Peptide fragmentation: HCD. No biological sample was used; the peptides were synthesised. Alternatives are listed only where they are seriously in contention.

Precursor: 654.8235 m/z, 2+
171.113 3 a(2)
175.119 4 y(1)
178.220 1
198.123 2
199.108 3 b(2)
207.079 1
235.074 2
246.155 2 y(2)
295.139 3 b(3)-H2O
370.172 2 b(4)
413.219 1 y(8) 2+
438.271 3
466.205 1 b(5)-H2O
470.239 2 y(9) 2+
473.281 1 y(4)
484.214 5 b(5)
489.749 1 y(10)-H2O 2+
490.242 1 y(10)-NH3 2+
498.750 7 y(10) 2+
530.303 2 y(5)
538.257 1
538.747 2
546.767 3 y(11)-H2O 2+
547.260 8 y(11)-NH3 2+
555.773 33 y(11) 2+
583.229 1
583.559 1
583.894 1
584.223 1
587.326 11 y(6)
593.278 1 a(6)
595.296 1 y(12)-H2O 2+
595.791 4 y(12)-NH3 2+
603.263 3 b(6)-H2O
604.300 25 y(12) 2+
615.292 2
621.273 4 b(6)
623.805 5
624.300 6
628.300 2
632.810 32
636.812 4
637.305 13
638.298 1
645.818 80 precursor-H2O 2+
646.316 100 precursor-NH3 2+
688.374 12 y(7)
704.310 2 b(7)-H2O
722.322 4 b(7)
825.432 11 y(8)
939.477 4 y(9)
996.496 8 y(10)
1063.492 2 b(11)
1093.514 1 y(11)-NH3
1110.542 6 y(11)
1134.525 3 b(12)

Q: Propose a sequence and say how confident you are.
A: TPNGNHTGGNIAR
Match confidence: 99%

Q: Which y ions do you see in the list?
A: y1, y2, y4, y5, y6, y7, y8, y9, y10, y11 and y12.

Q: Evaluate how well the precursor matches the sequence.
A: The error is -0.5 ppm relative to the theoretical m/z of 654.8238.